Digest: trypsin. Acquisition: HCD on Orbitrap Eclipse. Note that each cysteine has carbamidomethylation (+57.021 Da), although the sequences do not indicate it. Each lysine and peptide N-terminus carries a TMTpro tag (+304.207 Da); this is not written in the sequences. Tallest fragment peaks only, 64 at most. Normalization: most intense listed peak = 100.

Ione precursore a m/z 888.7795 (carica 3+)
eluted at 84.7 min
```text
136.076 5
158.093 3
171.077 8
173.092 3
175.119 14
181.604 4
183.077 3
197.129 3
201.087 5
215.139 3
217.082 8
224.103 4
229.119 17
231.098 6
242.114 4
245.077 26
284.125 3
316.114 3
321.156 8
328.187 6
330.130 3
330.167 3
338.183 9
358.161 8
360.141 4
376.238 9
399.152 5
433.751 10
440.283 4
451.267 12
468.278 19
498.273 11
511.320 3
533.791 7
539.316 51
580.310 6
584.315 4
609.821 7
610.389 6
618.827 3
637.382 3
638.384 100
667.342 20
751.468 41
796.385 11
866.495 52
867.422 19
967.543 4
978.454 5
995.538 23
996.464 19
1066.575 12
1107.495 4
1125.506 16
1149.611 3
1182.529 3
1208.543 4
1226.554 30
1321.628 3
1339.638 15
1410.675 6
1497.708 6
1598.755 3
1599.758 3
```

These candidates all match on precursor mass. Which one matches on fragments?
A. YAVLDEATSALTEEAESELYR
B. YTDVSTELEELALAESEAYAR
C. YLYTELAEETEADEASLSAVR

Candidate A, YAVLDEATSALTEEAESELYR.

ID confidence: firm
Peak identities:
136.076  imm. Y
158.093  y1-NH3
173.092  internal-AT
175.119  y1
183.077  internal-EA-H2O
197.129  internal-LT-H2O
201.087  internal-EA
215.139  internal-LT
217.082  internal-ES
229.119  internal-LD
231.098  internal-TE
245.077  internal-DE
316.114  internal-DEA
321.156  y2-NH3
328.187  internal-VLD
330.130  internal-EEA
330.167  internal-SEL
338.183  y2
358.161  internal-LDE
360.141  internal-TEE
440.283  a1
451.267  y3
468.278  b1
511.320  a2
539.316  b2
580.310  y4
610.389  a3
638.384  b3
667.342  y5
751.468  b4
796.385  y6
866.495  b5
867.422  y7
967.543  a6
978.454  y8-H2O
995.538  b6
996.464  y8
1066.575  b7
1107.495  y9-H2O
1125.506  y9
1149.611  b8-H2O
1208.543  y10-H2O
1226.554  y10
1321.628  y11-H2O
1339.638  y11
1410.675  y12
1497.708  y13
1598.755  y14
1599.758  y14 iso1